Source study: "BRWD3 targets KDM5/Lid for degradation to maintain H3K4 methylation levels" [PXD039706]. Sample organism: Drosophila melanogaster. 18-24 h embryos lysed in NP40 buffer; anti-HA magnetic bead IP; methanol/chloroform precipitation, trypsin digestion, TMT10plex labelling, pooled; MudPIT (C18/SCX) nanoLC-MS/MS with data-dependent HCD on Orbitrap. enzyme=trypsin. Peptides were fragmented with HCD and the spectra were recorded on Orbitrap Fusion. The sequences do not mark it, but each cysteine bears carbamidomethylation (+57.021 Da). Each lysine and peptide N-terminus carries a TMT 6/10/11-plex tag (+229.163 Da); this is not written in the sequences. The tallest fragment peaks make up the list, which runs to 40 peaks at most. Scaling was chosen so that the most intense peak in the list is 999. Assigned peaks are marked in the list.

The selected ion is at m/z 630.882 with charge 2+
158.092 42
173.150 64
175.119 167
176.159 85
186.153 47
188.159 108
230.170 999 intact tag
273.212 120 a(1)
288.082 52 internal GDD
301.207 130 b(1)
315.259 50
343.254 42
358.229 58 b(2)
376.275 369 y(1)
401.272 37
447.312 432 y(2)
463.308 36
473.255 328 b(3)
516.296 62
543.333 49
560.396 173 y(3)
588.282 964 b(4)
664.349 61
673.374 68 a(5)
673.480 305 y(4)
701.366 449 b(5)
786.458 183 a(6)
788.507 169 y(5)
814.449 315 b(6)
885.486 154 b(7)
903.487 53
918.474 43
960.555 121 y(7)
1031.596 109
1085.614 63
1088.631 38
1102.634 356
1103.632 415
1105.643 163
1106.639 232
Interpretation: AGDDLIAK [99%]
Mods: only the fixed ones
Chemical formula: C50[13C]8H99N11[15N]2O17
Intensity explained: 70%
Cleavages seen: 7 of 7
From protein: Probable glutamine--tRNA ligase (GlnRS, Q9Y105)
Organism: Drosophila melanogaster